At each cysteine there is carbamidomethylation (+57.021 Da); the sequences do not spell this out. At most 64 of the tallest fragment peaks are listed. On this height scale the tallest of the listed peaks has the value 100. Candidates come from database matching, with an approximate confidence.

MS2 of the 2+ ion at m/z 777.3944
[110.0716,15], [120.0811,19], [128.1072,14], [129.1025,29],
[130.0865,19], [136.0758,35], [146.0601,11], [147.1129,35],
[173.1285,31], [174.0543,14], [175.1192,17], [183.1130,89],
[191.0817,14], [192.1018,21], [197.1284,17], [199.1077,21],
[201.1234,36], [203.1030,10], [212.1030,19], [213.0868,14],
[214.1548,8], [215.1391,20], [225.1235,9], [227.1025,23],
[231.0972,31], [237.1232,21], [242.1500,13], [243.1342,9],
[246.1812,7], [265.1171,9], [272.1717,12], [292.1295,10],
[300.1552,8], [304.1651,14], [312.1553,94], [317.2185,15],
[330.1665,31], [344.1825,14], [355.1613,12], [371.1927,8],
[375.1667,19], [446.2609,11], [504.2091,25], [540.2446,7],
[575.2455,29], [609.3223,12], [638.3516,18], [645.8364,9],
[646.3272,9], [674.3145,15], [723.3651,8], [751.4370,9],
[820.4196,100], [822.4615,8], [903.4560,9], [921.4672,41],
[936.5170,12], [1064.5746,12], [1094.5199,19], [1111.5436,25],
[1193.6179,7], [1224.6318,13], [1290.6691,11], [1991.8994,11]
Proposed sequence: VTELW[+3.9949]TPNYEAVK, probability 0.90
Mods: oxidation to kynurenine on W5 | Chemical formula: C71H108N16O23 | Theoretical neutral mass: 1552.7773 Da | Explained intensity: 72% | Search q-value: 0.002 | Residues the ladder does not order: V1-T2
Identified fragments:
[110.0716,15] "n/a", [120.0811,19] "n/a", [128.1072,14] "n/a", [129.1025,29] "y1-H2O",
[130.0865,19] "y1-NH3", [136.0758,35] "immonium Y", [146.0601,11] "n/a", [147.1129,35] "y1",
[173.1285,31] "a2", [174.0543,14] "n/a", [175.1192,17] "n/a", [183.1130,89] "b2-H2O",
[191.0817,14] "n/a", [192.1018,21] "n/a", [197.1284,17] "n/a", [199.1077,21] "internal-TP",
[201.1234,36] "b2", [203.1030,10] "internal-TE-CO", [212.1030,19] "internal-PN", [213.0868,14] "internal-TE-H2O",
[214.1548,8] "n/a", [215.1391,20] "internal-EL-CO", [225.1235,9] "internal-EL-H2O", [227.1025,23] "n/a",
[231.0972,31] "internal-TE", [237.1232,21] "n/a", [242.1500,13] "n/a", [243.1342,9] "internal-EL",
[246.1812,7] "y2", [265.1171,9] "n/a", [272.1717,12] "n/a", [292.1295,10] "internal-W[+3.9949]T",
[300.1552,8] "internal-EAV", [304.1651,14] "internal-LW[+3.9949]", [312.1553,94] "b3-H2O", [317.2185,15] "y3",
[330.1665,31] "b3", [344.1825,14] "internal-TEL", [355.1613,12] "n/a", [371.1927,8] "n/a",
[375.1667,19] "internal-PNY", [446.2609,11] "y4", [504.2091,25] "internal-PNYE", [540.2446,7] "n/a",
[575.2455,29] "internal-PNYEA", [609.3223,12] "y5", [638.3516,18] "n/a", [645.8364,9] "n/a",
[646.3272,9] "n/a", [674.3145,15] "internal-PNYEAV", [723.3651,8] "y6", [751.4370,9] "n/a",
[820.4196,100] "y7", [822.4615,8] "n/a", [903.4560,9] "y8-H2O", [921.4672,41] "y8",
[936.5170,12] "n/a", [1064.5746,12] "n/a", [1094.5199,19] "y9-NH3", [1111.5436,25] "y9",
[1193.6179,7] "n/a", [1224.6318,13] "y10", [1290.6691,11] "n/a", [1991.8994,11] "n/a"

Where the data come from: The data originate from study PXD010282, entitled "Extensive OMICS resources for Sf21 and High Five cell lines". The study's record names Spodoptera frugiperda and Trichoplusia ni. Proteolytic enzyme: trypsin. Note that fragments of known charge are reported as if singly charged.